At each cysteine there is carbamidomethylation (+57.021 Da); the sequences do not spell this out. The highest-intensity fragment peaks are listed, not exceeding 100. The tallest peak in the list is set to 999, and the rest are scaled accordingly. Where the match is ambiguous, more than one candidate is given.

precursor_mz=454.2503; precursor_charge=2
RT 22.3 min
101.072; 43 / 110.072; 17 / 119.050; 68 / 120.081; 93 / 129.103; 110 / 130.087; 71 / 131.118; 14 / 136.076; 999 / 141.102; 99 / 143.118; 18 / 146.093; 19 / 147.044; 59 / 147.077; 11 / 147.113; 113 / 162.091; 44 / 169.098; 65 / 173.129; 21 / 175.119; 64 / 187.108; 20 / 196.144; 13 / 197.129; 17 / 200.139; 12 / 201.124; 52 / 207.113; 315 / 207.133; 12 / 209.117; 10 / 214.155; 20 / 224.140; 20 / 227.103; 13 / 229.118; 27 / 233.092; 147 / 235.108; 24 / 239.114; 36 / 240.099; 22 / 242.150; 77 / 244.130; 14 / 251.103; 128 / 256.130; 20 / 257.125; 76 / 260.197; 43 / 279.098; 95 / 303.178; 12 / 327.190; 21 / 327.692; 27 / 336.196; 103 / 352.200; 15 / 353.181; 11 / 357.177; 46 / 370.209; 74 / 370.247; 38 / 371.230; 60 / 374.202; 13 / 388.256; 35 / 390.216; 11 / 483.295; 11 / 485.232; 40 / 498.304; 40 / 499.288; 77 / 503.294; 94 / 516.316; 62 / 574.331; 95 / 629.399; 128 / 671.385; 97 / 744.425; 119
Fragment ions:
ion	m/z
y1 +K	147.113
y2 +I	260.197
y3 +Q	388.256
y4 +Q	516.316
y5 +I	629.399
y6 +D	744.425
b2 +YD	279.098
y1-H2O	129.103
y1-NH3	130.087
y3-H2O	370.247
y3-NH3	371.230
y4-H2O	498.304
y4-NH3	499.288
a2	251.103
DI-CO internal	201.124
IQ-CO internal	214.155
DI internal	229.118
IQ internal	242.150
QQ internal	257.125
DIQ internal	357.177
IQQ internal	370.209
IQQI internal	483.295
immonium Q	101.072
immonium Y	136.076
Interpretation: YDIQQIK 90%
PTMs: none; Calculated monoisotopic mass: 906.4811 Da; Error: +5.5 ppm; Bond coverage: 6 of 6; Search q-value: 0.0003; Precursor neutral mass: 906.486 Da; Stretches of unproven order: none

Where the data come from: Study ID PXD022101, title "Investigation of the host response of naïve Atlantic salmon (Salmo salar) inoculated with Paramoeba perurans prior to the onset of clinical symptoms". The specimen is from Salmo salar. Sample details: material: blood serum. The protease used was trypsin. Measured on Q Exactive (HCD).